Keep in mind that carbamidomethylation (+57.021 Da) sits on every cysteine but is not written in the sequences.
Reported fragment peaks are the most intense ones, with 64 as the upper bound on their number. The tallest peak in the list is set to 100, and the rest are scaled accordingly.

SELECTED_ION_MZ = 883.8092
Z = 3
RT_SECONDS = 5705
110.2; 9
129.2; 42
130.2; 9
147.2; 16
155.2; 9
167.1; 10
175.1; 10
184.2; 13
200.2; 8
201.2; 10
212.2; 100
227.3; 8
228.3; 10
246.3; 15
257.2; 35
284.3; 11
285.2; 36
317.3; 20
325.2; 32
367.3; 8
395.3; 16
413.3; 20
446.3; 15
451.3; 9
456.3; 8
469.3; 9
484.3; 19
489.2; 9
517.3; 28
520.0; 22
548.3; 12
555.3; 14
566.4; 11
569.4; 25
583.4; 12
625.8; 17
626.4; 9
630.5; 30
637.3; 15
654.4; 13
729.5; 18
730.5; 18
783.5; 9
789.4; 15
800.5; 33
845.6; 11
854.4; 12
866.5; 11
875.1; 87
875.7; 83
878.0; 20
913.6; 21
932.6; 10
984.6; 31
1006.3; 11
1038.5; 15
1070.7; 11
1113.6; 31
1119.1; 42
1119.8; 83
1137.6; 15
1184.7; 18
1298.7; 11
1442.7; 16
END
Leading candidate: [Delta:H(2)C(2)]-EEKPEFDPILLRPVDDLELTVR
Certainty: unlikely
Observed mass: 2648.406 Da
Explained peaks: 875.1 = y15(2+) | 1119.1 = y19(2+) | 285.2 = b2 | 257.2 = a2 | 878.0 = prec-18(3+) | 413.3 = b3 | 730.5 = y6 | 395.3 = b3-18 | 789.4 = y20(3+) | 1070.7 = y18(2+) | 845.6 = y7 | 1006.3 = y17(2+) | 175.1 = y1 | 932.6 = y16(2+) | 451.3 = b7(2+)

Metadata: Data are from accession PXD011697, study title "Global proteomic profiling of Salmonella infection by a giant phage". The biological source of the sample is Salmonella phage SPN3US. Recorded for this sample: material: cells; medium: M9CA medium with glucose. Enzymatic digestion was performed using trypsin. The mass spectrometer used for acquisition was Orbitrap Fusion Lumos. Fragments were measured at unit resolution, so match them within 0.5 m/z.